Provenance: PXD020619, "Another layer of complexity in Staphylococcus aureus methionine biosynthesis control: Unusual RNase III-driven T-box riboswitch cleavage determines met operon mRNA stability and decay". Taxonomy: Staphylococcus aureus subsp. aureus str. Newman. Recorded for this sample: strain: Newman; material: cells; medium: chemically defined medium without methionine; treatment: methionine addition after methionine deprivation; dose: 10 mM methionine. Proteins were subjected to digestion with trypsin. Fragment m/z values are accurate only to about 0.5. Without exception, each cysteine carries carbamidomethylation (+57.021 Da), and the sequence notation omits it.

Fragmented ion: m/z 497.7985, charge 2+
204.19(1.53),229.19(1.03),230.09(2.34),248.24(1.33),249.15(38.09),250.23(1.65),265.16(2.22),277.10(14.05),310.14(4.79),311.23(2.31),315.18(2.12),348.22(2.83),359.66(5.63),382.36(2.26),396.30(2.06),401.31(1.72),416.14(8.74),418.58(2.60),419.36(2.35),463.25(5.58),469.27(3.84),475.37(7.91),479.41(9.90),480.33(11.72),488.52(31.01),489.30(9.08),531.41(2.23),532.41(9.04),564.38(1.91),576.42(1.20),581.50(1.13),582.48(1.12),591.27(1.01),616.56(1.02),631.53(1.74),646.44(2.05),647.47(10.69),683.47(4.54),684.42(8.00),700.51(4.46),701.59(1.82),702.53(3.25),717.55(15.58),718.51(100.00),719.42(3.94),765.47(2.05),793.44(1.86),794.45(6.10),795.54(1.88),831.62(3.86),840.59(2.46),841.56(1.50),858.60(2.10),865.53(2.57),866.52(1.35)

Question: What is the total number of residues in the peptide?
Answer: 8 residues.

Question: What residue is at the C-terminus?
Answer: Lysine, K.

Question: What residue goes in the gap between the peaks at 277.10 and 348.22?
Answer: The residue matching the gap of 71.12 is alanine (A), residue mass 71.04.

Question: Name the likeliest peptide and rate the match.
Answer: YIADIQK(+8.01)K(+8.01)
Reliability: 0.99

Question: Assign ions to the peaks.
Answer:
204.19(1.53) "unassigned",229.19(1.03) "unassigned",230.09(2.34) "unassigned",248.24(1.33) "unassigned",249.15(38.09) "a2",250.23(1.65) "unassigned",265.16(2.22) "unassigned",277.10(14.05) "b2",310.14(4.79) "unassigned",311.23(2.31) "unassigned",315.18(2.12) "unassigned",348.22(2.83) "b3",359.66(5.63) "unassigned",382.36(2.26) "unassigned",396.30(2.06) "unassigned",401.31(1.72) "unassigned",416.14(8.74) "y7++",418.58(2.60) "unassigned",419.36(2.35) "y3",463.25(5.58) "b4",469.27(3.84) "unassigned",475.37(7.91) "unassigned",479.41(9.90) "unassigned",480.33(11.72) "unassigned",488.52(31.01) "precursor-H2O++",489.30(9.08) "unassigned",531.41(2.23) "unassigned",532.41(9.04) "y4",564.38(1.91) "unassigned",576.42(1.20) "unassigned",581.50(1.13) "unassigned",582.48(1.12) "unassigned",591.27(1.01) "unassigned",616.56(1.02) "unassigned",631.53(1.74) "unassigned",646.44(2.05) "unassigned",647.47(10.69) "y5",683.47(4.54) "unassigned",684.42(8.00) "unassigned",700.51(4.46) "y6-H2O",701.59(1.82) "y6-H2O M+1",702.53(3.25) "unassigned",717.55(15.58) "unassigned",718.51(100.00) "y6",719.42(3.94) "y6 M+1",765.47(2.05) "unassigned",793.44(1.86) "unassigned",794.45(6.10) "unassigned",795.54(1.88) "unassigned",831.62(3.86) "y7",840.59(2.46) "b7",841.56(1.50) "b7 M+1",858.60(2.10) "unassigned",865.53(2.57) "unassigned",866.52(1.35) "unassigned"

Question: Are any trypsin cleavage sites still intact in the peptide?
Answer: No missed sites.